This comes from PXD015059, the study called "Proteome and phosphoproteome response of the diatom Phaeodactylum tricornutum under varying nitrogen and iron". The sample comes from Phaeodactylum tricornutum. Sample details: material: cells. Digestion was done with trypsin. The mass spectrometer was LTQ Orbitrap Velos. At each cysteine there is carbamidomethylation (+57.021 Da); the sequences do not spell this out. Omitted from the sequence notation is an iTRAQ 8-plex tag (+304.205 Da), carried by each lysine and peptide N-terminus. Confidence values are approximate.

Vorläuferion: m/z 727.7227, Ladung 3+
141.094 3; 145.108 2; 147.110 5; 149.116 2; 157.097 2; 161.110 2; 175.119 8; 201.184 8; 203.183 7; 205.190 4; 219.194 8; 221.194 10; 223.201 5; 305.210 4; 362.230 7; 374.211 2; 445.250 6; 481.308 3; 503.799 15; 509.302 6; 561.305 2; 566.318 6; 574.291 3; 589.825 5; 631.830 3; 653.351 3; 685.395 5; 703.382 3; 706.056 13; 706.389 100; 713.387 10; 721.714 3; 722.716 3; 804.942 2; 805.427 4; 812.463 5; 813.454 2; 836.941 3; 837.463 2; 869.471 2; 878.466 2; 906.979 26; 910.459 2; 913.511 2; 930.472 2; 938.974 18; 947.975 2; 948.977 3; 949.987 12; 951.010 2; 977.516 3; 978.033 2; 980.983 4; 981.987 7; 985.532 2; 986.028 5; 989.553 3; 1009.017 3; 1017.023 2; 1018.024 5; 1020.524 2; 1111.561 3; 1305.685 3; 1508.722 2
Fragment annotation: 175.119 y1+; 374.211 y3+; 445.250 y4+; 574.291 y5+; 503.799 y6++; 561.305 y7++; 836.941 y12++; 910.459 y13++; 362.230 b1+; 509.302 b2+; 566.318 b3+; 713.387 b4+; 812.463 b5+; 913.511 b6+; 989.553 y6-NH3+; 878.466 y13-CH4SO++; 1111.561 b8-CH4SO+; 481.308 a2+; 685.395 a4+; 706.389 p-CH4SO+++; 721.714 p-H2O+++; 305.210 intact tag
Proposed sequence: GFGFVTM[Oxidation]DKEAAQR
Conf.: almost certain
Precursor mass error: -2.1 ppm | Explained intensity: 49% | Cleavages seen: 12 of 13 | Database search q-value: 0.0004 | Protein match: RRM domain-containing protein (PTTT1_LOCUS53764, A0A8J9XDB1) | Protein positions: 41-54 | Measured neutral mass: 2180.146 Da | Order taken from the database: A12-Q13